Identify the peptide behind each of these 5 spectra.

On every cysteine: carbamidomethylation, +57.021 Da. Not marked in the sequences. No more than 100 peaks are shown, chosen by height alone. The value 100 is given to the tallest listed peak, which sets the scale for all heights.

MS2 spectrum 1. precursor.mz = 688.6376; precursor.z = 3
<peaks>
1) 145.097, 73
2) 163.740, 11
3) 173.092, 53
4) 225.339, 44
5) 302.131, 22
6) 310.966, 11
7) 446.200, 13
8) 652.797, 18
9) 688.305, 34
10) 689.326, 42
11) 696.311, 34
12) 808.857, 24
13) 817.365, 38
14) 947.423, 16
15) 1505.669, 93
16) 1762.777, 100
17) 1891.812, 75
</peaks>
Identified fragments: 145.097 (a2), 173.092 (b2), 302.131 (b3), 652.797 (y11++), 696.311 (y12++), 808.857 (y14-NH3++), 817.365 (y14++), 1505.669 (y13), 1762.777 (y15), 1891.812 (y16)
Top hit: TAEEQNSASNERESNNQR [fairly confident]
Explained intensity: 76%; Residues whose order the peaks leave open: T1-A2, A8-R18

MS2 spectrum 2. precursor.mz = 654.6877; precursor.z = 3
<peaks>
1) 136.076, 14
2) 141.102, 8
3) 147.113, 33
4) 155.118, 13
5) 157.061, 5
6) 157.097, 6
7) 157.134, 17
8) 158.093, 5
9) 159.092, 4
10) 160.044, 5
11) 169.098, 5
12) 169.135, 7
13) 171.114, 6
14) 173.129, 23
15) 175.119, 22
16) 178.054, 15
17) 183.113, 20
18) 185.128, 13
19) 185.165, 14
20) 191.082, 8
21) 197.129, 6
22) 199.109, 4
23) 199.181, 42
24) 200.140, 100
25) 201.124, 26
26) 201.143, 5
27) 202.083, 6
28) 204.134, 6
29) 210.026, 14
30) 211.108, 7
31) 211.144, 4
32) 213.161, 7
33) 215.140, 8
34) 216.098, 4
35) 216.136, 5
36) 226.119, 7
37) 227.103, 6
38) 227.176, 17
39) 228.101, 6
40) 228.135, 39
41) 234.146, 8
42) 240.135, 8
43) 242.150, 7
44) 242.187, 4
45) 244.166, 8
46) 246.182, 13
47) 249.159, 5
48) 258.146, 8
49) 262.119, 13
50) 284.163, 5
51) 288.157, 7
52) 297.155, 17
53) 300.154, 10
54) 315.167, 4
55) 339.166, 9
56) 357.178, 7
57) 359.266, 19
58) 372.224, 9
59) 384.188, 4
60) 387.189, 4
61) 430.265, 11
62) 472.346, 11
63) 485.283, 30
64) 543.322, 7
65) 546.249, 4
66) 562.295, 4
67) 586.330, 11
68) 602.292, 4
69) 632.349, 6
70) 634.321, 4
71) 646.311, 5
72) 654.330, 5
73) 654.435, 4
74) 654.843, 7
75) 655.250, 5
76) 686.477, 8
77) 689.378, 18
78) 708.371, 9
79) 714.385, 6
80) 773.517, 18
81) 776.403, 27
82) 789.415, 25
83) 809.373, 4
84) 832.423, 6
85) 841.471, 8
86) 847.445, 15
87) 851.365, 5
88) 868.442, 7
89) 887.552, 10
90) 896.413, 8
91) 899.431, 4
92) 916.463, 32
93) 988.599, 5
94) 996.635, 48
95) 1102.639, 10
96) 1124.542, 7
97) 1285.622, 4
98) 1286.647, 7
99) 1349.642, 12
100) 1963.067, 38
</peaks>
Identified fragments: 147.113 (y1), 200.140 (a2), 201.143 (a2 iso1), 211.108 (b2-NH3), 228.135 (b2), 246.182 (y2), 288.157 (internal-SLS), 297.155 (b3-H2O), 315.167 (b3), 359.266 (y3), 472.346 (y4), 543.322 (y10-NH3++), 586.330 (y11-H2O++), 686.477 (y6), 773.517 (y7), 887.552 (y8), 988.599 (y9), 1102.639 (y10)
Top hit: NISLSSNGSNTNSTIILVK [confident]
Explained intensity: 27%; Residues whose order the peaks leave open: N1-I2, L4-S9, T14-I15

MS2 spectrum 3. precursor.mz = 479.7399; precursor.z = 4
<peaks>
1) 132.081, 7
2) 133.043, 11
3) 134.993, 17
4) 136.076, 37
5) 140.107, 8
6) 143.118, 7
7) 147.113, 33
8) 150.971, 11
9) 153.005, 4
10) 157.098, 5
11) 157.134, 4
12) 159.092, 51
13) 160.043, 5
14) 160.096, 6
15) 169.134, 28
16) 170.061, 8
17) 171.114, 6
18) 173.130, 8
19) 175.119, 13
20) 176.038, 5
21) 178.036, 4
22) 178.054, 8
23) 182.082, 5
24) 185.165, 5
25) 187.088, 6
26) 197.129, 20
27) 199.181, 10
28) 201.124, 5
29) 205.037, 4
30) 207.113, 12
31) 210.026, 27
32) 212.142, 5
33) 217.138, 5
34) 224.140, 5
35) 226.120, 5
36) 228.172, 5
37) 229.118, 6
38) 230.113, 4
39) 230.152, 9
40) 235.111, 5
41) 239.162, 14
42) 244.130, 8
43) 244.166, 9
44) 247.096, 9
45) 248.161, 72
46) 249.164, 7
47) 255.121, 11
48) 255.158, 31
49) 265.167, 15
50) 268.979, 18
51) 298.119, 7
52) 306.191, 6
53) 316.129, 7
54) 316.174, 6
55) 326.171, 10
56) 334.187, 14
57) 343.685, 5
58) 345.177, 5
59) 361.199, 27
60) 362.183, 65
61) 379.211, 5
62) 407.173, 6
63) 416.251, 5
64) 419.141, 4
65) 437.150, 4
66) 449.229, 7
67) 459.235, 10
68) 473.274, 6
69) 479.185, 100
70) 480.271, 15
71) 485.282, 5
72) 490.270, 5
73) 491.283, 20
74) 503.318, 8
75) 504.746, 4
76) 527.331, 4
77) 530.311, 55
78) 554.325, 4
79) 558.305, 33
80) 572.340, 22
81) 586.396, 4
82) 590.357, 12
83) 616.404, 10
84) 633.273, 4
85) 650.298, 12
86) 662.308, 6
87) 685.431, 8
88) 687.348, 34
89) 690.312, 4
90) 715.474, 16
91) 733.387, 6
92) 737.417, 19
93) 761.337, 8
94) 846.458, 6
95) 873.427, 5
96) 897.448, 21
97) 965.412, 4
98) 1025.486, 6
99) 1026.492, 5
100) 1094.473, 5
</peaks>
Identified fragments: 133.043 (imm(C(cam))), 147.113 (y1), 159.092 (imm(W)), 160.096 (imm(W) iso1), 169.134 (internal-PV-CO), 197.129 (internal-PV), 201.124 (internal-VE-CO), 224.140 (b2-H2O), 228.172 (internal-VK), 229.118 (internal-VE), 230.152 (y2-H2O), 244.130 (internal-KD), 248.161 (y2), 249.164 (y2 iso1), 298.119 (internal-EW-H2O), 316.129 (internal-EW), 326.171 (internal-PVE), 334.187 (internal-HPV), 343.685 (b6-H2O++), 345.177 (y3-H2O), 361.199 (b3-H2O), 362.183 (b3-NH3), 379.211 (b3), 407.173 (internal-CFV), 419.141 (internal-ECF-H2O), 437.150 (internal-ECF), 449.229 (y7++), 459.235 (b4-NH3), 473.274 (y4-H2O), 490.270 (internal-FVKD), 491.283 (y4), 504.746 (y8-H2O++), 558.305 (b5-NH3), 572.340 (y5-H2O), 590.357 (y5), 662.308 (y10-H2O++), 687.348 (b6-NH3), 737.417 (y6), 873.427 (b7-NH3), 897.448 (y7)
Top hit: QLHPVEWECFVKDTK [confident]
Explained intensity: 49%; Residues whose order the peaks leave open: Q1-H3, P4-E8, K12-D13

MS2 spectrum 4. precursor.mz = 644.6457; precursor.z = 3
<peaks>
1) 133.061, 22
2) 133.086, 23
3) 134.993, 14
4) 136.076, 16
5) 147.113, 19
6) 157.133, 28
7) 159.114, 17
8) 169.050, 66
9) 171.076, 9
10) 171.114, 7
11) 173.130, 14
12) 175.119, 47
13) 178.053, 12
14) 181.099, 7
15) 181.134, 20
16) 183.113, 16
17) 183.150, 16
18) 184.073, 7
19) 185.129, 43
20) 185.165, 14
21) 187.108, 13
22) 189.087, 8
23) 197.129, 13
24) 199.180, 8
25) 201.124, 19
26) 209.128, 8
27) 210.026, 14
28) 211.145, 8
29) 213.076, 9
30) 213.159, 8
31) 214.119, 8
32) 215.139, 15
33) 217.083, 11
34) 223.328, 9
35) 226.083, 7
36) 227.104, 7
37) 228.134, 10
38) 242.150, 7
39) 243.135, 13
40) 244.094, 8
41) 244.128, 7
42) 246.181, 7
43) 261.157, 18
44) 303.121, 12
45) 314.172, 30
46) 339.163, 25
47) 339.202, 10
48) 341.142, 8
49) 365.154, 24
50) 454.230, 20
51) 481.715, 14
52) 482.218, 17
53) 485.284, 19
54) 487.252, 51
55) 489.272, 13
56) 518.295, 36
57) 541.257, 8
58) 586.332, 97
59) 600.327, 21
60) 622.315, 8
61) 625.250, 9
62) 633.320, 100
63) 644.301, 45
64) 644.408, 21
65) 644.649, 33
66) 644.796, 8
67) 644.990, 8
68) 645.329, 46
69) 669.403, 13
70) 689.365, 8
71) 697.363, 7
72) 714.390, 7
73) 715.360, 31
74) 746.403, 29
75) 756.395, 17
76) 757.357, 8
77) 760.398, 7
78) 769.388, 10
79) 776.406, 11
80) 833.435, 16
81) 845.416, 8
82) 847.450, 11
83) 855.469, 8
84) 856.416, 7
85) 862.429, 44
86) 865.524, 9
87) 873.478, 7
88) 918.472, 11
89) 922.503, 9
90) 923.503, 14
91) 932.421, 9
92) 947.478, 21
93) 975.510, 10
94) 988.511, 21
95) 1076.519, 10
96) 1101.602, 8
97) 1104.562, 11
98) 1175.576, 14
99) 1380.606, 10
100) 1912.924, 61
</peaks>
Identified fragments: 175.119 (y1), 189.087 (a2), 209.128 (y3++), 217.083 (b2), 518.295 (y4), 633.320 (y5), 746.403 (y6), 833.435 (y7), 856.416 (b8), 947.478 (y8), 1076.519 (y9), 1175.576 (y10)
Top hit: TDPLQDSVENSIDTIER [confident]
Explained intensity: 17%; Residues whose order the peaks leave open: T1-D2, P3-S7, I15-E16

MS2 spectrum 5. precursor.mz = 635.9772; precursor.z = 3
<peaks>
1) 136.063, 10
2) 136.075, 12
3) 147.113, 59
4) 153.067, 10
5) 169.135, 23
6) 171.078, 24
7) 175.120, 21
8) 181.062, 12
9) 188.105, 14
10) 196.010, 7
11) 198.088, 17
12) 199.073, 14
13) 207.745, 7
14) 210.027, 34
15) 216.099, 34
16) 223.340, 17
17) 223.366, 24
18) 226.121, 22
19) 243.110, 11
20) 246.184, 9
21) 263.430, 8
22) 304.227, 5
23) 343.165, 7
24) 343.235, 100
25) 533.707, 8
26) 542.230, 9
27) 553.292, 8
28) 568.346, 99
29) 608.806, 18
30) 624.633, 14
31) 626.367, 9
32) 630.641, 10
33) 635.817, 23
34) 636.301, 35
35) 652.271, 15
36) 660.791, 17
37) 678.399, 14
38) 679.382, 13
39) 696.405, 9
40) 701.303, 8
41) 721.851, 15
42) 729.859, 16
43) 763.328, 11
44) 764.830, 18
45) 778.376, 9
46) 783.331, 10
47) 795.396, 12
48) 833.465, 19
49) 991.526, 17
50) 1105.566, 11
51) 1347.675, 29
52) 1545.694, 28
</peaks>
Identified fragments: 147.113 (y1), 188.105 (a2), 198.088 (b2-H2O), 199.073 (b2-NH3), 216.099 (b2), 226.121 (internal-QP), 243.110 (internal-NQ), 246.184 (y2), 343.235 (y3), 542.230 (b5-NH3), 553.292 (y10++), 568.346 (y5), 608.806 (y11-NH3++), 660.791 (b12-H2O++), 679.382 (y6-NH3), 696.405 (y6), 729.859 (y13-NH3++), 783.331 (b7-H2O), 795.396 (y14++), 833.465 (y7), 991.526 (y9), 1105.566 (y10), 1347.675 (y12), 1545.694 (b14-H2O)
Top hit: QSTNQNQNGTHQPQPVK [confident]
Explained intensity: 59%; Residues whose order the peaks leave open: Q1-S2, N4-Q5, N6-Q7, G9-T10, P13-Q14

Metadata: Organisms in this study: Chlamydomonas reinhardtii and Saccharomyces cerevisiae. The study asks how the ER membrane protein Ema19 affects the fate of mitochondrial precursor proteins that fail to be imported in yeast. Yeast grown in full glucose medium, glass-bead lysis, GFP-Trap pull-down, on-bead trypsin digest, C18 stage tips; 30 cm C18 column, 90 min gradient, Q Exactive HF, data-dependent top15 HCD. The proteins were cleaved with trypsin. Mass spectrometer: Q Exactive HF. The peak lists were processed by MaxQuant, which moves fragments of known charge to their 1+ m/z.